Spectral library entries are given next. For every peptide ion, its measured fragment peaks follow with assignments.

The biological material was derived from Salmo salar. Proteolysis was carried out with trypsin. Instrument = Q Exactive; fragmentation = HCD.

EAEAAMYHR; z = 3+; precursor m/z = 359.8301
102.055 28 [a1]; 104.053 20 [imm(M)]; 110.060 7; 110.071 17 [imm(H)]
112.087 5 [imm(R-NH3)]; 115.087 13 [internal-AA-CO]; 116.070 5; 119.049 4
127.086 17; 129.102 19; 130.049 4; 130.086 4
136.075 98 [imm(Y)]; 140.070 7; 143.081 5 [internal-AA]; 147.113 6
155.081 85; 155.094 3; 157.108 4 [y1-H2O]; 158.092 8 [y1-NH3]
173.091 18 [a2]; 175.090 13; 175.118 100 [y1]; 183.076 29 [b2-H2O]
185.092 6; 187.144 8; 194.103 18; 199.180 4
201.086 11 [b2]; 213.086 8; 215.138 4; 226.118 6
238.124 8 [y3^2]; 253.165 13; 267.115 6; 270.192 6
274.186 20; 290.145 13; 295.152 4 [y2-NH3]; 301.128 5 [internal-YH]
303.643 13 [y4^2]; 309.155 11; 312.177 26 [y2]; 332.177 7
339.162 16 [y5^2]; 371.240 4; 374.676 5 [y6^2]; 375.183 4
376.700 7; 387.198 48; 387.271 9; 389.252 6
399.233 6; 430.196 6 [y7-H2O^2]; 459.218 6; 475.240 51 [y3]
486.267 7; 488.319 9; 500.281 16; 503.292 9
528.275 36; 550.255 6; 606.280 24 [y4]; 677.314 13 [y5]
Conf.: high